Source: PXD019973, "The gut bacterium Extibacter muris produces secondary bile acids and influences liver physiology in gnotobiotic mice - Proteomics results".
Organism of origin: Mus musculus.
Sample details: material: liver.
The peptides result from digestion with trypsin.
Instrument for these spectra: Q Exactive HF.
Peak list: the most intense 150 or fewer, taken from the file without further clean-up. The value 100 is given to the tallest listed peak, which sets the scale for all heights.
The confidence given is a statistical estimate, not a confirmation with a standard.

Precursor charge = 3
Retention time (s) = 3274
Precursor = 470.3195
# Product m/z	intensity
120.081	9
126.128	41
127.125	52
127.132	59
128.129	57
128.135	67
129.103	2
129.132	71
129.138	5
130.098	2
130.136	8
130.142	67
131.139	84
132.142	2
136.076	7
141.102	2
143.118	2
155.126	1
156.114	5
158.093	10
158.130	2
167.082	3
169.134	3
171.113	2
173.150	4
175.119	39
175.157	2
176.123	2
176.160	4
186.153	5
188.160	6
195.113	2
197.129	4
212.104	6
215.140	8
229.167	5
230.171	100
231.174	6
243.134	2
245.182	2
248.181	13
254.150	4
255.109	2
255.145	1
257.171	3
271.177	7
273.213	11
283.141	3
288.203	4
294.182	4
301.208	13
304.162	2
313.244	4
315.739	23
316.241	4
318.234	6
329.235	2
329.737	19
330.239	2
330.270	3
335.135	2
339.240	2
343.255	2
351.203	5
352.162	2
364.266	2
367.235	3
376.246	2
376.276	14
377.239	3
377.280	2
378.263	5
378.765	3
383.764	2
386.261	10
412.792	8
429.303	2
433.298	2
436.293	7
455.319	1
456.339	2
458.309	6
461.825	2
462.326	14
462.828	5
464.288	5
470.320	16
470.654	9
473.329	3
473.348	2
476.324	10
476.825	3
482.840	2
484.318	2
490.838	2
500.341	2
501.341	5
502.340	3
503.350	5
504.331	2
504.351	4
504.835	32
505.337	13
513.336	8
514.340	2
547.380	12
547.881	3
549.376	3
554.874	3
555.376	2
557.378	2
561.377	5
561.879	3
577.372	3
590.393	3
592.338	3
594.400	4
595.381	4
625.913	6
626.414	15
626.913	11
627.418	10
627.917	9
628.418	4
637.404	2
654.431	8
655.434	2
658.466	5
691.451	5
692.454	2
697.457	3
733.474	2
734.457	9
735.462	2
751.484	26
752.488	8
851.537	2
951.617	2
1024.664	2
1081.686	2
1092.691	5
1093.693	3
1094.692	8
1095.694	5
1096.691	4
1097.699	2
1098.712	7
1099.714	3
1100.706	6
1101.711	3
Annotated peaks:
175.119	y1
288.203	y2
458.309	y4
557.378	y5
654.431	y6
751.484	y7
376.246	y7++
554.874	y8++
301.208	b1
658.466	b2
329.737	b2++
378.263	b3++
476.324	b5++
504.835	b6++
561.377	b7++
158.093	y1-NH3
271.177	y2-NH3
637.404	y6-NH3
734.457	y7-NH3
273.213	a1
470.320	precursor+++
254.150	internal PVG
294.182	internal PPV
351.203	internal PPVG
367.235	internal PVGL
464.288	internal PPVGL
577.372	internal PPVGLL
230.171	intact tag
126.128	tag reporter
127.125	tag reporter
127.132	tag reporter
128.129	tag reporter
128.135	tag reporter
129.132	tag reporter
129.138	tag reporter
130.136	tag reporter
130.142	tag reporter
131.139	tag reporter
132.142	tag reporter isotope
176.123	y1 isotope
231.174	intact tag isotope
330.239	b2++ isotope
378.765	b3++ isotope
470.654	precursor+++ isotope
476.825	b5++ isotope
505.337	b6++ isotope
555.376	y8++ isotope
561.879	b7++ isotope
655.434	y6 isotope
735.462	y7-NH3 isotope
752.488	y7 isotope
Best match: [+229.1629]-AK[+229.1629]PPVGLLR, very high
Formula: C60[13C]8H119N15[15N]2O14 | Precursor error: +2.5 ppm | Share of listed intensity explained: 68% | Source protein: Pyrethroid hydrolase Ces2a (Ces2a, Q8QZR3) | Organism: Mus musculus | Observed mass: 1407.937 Da | Cleavage: one end was not made by the enzyme